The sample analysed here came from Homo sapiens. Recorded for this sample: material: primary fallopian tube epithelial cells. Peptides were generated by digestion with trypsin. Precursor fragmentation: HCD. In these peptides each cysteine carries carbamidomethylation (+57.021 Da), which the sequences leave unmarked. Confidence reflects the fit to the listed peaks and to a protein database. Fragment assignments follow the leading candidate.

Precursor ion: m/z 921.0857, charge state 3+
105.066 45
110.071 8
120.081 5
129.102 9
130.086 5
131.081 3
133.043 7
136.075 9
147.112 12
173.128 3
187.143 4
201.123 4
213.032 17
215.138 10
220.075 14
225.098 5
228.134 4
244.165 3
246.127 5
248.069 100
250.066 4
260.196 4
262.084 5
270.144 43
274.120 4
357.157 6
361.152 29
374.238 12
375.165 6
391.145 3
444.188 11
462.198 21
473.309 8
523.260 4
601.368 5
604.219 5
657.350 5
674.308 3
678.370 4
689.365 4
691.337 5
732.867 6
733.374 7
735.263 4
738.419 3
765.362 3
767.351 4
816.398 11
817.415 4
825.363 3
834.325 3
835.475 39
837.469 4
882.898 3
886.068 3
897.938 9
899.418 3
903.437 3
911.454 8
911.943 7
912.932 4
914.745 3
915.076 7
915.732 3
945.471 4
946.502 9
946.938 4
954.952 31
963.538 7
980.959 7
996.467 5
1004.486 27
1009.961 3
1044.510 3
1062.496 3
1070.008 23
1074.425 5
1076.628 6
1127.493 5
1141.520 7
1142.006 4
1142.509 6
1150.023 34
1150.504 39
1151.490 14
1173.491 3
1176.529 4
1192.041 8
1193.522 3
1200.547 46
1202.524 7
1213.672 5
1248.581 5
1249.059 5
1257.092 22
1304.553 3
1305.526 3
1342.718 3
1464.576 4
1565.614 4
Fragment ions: 147.112 is y1 +K, 260.196 is y2 +I, 374.238 is y3 +N, 473.309 is y4 +V, 601.368 is y5 +Q, 738.419 is y6 +H, 835.475 is y7 +P, 963.538 is y8 +Q, 1076.628 is y9 +L, 1213.672 is y10 +H, 1342.718 is y11 +E, 816.398 is y13++ +CE, 897.938 is y14++ +Y, 954.952 is y15++ +N, 1004.486 is y16++ +V, 1070.008 is y17++ +M, 1150.023 is y18++ +C, 1200.547 is y19++ +T, 1257.092 is y20++ +L, 248.069 is b2 +SC, 361.152 is b3 +L, 462.198 is b4 +T, 129.102 is y1-H2O, 130.086 is y1-NH3, 946.502 is y8-NH3, 1141.520 is y18-NH3++, 1192.041 is y19-NH3++, 1248.581 is y20-NH3++, 444.188 is b4-H2O, 604.219 is b5-H2O, 735.263 is b6-H2O, 834.325 is b7-H2O, 220.075 is a2, 914.745 is prec-H2O+++, 915.076 is prec-NH3+++, 187.143 is LT-CO internal, 215.138 is LT internal, 228.134 is QV internal, 246.127 is CL-CO internal, 262.084 is TC internal, 274.120 is CL internal, 391.145 is CMV internal, 110.071 is Imm-H, 133.043 is Imm-C(cam), 136.075 is Imm-Y
Proposed sequence: SCLTCMVNYCEEHLQPHQVNIK via the M+1 peak 0.90
Mods: only the fixed ones | Elemental formula: C115H182N34O37S4 | Calculated mass: 2759.2288 Da | Backbone bonds with an ion: 19 of 21 | Source protein: Tripartite motif-containing protein 16 (TRIM16, O95361) | Location: 92-113